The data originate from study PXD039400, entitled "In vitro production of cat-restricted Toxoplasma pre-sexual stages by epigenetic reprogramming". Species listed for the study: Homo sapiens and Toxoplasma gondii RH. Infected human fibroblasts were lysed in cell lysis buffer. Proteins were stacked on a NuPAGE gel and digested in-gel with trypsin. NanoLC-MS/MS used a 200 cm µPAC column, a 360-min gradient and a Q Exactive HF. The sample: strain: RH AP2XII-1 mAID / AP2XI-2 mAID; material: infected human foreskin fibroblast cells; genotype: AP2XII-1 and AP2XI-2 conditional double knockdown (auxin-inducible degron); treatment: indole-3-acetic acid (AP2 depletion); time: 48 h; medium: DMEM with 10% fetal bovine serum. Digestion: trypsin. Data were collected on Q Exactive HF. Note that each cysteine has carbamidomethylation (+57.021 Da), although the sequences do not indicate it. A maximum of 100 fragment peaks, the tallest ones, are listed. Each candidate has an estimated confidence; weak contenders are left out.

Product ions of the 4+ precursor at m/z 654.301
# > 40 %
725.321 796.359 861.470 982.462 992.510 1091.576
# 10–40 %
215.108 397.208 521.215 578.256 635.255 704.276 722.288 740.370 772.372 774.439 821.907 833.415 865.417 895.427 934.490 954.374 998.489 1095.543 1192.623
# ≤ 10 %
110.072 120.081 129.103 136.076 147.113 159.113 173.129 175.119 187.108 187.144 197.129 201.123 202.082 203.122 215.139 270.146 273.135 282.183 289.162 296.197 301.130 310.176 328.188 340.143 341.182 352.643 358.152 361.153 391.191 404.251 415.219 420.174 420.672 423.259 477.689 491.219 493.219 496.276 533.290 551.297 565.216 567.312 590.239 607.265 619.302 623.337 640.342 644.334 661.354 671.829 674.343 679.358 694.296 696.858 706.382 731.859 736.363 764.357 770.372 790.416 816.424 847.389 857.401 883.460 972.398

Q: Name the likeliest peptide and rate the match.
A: HYGYNSYSVSNSEKDIM[+15.9949]AEIYK
Confidence: high
Alternative assignments: -

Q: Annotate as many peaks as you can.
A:
  722.288 b6
  772.372 y13++
  704.276 b6-H2O
  865.417 y15++
  954.374 b8-H2O
  740.370 y13-CH4SO++
  635.255 b5
  833.415 y15-CH4SO++
  934.490 y8-CH4SO
  998.489 y8
  521.215 b4
  821.907 y14++
  310.176 y2
  136.076 Imm-Y
  972.398 b8
  671.829 y11++
  770.372 y6
  706.382 y6-CH4SO
  883.460 y7
  301.130 b2
  623.337 y5
  493.219 a4
  694.296 a6
  423.259 y3
  352.643 b6-H2O++
  619.302 y10-H2O++
  273.135 a2
  358.152 b3
  607.265 a5
  129.103 y1-H2O
  147.113 y1
  477.689 b8-H2O++
  340.143 b3-H2O
  110.072 Imm-H

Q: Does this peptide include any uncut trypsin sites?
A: The peptide has 1, after K14.

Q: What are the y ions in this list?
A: y1, y2, y3, y5, y6, y7, y8, y11, y13, y14 and y15.

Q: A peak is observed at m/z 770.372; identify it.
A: The peak at m/z 770.372 is y6: the last 6 residues (MAEIYK), charge 1+.

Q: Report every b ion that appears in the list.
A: b2, b3, b4, b5, b6 and b8.